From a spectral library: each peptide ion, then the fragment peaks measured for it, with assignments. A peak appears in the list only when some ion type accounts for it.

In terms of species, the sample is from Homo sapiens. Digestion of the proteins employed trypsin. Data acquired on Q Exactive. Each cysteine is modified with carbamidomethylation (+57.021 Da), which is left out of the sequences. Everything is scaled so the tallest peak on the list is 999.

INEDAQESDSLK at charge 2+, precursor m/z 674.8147
129.102 687 y1-H2O
147.113 808 y1
228.134 628 b2
347.226 776 y3
549.293 676 y5
678.330 722 y6
789.360 491 y7-NH3
877.429 529 y8
992.444 999 y9
1121.491 778 y10
1235.535 822 y11
Est. probability: 0.99

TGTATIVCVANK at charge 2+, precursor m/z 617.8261
129.102 281 y1-H2O
130.086 82 y1-NH3
141.066 101 b2-H2O
147.113 102 y1
159.076 393 b2
173.092 81 TA internal
242.113 506 b3-H2O
261.156 245 y2
285.155 112 VAN internal
313.149 276 b4-H2O
332.192 347 y3
414.199 271 b5-H2O
431.259 221 y4
529.787 128 y10-H2O 2+
574.269 90 y5-NH3
591.294 620 y5
690.361 999 y6
803.446 617 y7
904.490 908 y8
975.524 360 y9
Est. probability: 0.99